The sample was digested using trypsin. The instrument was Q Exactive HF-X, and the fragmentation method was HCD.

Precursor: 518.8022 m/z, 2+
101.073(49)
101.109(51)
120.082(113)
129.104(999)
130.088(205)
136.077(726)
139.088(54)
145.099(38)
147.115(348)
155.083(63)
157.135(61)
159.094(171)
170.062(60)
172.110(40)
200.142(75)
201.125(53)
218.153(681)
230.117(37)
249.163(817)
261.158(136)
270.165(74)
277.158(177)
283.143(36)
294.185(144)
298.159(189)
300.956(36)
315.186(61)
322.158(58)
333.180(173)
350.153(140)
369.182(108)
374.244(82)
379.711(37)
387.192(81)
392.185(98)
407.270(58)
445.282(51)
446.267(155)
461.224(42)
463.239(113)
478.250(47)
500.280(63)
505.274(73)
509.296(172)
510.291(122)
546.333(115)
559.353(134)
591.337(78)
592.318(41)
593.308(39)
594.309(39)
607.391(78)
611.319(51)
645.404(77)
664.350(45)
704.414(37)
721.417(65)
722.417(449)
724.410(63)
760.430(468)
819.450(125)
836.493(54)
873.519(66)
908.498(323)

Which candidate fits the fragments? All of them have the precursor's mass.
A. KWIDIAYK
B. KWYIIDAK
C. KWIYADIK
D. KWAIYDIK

Choose B, KWYIIDAK. The b and y ion matches total 4 for A, 11 for B, 6 for C and 4 for D.

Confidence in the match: near certain
Ions assigned:
a1 101.11
y1-H2O 129.10
y1-NH3 130.09
Imm-Y 136.08
y1 147.12
Imm-W 159.09
y2-H2O 200.14
y2-NH3 201.13
y2 218.15
b2-NH3 298.16
b2 315.19
internal WY-CO 322.16
y3 333.18
internal WY 350.15
y4 446.27
b3-NH3 461.22
internal WYI 463.24
b3 478.25
internal YIID 505.27
p-NH3 2+ 510.29
y5 559.35
b4 591.34
y6 722.42
b6 819.45
y7 908.50
Probable second peptide in the scan: YIDVTALNK, 2+, precursor 518.79. Ions: y2 261.16, b2 277.16, y3 374.24, b3 392.19, y4 445.28, y5 546.33, y6 645.40, y7 760.43, y8 873.52